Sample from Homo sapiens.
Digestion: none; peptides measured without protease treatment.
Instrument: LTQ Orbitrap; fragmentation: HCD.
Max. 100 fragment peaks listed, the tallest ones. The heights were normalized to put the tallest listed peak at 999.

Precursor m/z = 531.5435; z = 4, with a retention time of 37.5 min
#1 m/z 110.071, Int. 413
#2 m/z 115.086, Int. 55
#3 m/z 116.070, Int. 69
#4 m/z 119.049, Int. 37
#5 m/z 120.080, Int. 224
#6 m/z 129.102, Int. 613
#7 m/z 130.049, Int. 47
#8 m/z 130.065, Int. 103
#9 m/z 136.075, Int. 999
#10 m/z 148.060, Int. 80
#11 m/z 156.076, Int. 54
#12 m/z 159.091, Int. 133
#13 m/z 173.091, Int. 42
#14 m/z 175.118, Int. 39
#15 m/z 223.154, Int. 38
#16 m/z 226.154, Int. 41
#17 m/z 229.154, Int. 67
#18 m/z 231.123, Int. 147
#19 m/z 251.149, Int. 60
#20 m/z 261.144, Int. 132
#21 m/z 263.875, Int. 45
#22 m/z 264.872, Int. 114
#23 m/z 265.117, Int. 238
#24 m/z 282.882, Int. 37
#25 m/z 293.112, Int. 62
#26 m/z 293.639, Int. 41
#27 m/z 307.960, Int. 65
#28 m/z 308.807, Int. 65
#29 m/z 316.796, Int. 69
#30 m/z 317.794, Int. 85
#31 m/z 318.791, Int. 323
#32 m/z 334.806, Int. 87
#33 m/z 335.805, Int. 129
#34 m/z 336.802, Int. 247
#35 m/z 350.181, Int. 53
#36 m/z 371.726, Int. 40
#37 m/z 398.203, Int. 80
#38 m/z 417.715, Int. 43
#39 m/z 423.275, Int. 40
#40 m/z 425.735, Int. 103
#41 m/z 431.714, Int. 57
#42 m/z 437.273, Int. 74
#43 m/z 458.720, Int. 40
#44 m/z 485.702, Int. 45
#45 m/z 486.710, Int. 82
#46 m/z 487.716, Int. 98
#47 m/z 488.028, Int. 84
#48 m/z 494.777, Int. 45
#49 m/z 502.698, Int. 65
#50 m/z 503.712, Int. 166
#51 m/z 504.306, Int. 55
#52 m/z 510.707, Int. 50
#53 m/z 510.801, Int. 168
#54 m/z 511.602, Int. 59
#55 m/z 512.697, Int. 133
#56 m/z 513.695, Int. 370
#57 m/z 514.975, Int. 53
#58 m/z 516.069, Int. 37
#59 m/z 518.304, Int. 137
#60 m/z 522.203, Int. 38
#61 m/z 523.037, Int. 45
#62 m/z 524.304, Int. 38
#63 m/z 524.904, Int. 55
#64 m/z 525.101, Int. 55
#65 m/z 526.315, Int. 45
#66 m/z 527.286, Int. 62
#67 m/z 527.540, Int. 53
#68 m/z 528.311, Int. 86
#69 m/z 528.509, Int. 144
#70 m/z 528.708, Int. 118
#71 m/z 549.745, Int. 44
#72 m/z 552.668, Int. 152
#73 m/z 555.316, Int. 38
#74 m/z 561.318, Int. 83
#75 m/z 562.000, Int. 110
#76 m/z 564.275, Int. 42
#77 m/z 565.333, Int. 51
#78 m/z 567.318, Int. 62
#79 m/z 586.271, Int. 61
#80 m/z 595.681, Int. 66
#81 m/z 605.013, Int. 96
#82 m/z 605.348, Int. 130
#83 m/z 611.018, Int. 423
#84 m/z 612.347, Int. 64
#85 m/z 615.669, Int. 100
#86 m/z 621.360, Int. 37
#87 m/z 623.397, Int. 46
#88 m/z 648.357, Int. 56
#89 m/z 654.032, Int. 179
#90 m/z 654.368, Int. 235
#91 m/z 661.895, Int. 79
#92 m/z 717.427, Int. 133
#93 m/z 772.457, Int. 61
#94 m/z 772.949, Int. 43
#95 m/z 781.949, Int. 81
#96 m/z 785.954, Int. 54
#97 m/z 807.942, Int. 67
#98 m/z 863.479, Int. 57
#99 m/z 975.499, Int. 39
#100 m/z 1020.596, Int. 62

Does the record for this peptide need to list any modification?
No, none.

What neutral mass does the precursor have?
The value is 2122.145 Da, the product of (m/z − 1.00728) and 4.

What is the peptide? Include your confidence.
#1 YEHRIYLQPGRLAKHLE (very high, 99%)

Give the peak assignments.
136.075 imm(Y)
611.018 y15^3+
110.071 imm(H)
265.117 a2
654.368 y16^3+ isotope
654.032 y16^3+
510.801 y9^2+
261.144 y2
398.203 y3
148.060 y1
293.112 b2
1020.596 y9
527.286 precursor-NH3^4+
586.271 b4
863.479 b14^2+
431.714 b6^2+
350.181 b5^2+
527.540 precursor-NH3^4+ isotope
565.333 y14^3+
130.049 y1-H2O
623.397 internal-PGRLAK
293.639 b4^2+
975.499 b7

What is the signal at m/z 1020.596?
At m/z 1020.596: y9, corresponding to the last 9 residues (PGRLAKHLE), charge 1+.

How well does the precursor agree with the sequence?
Referenced to the computed m/z of 531.5432, the error is +0.6 ppm.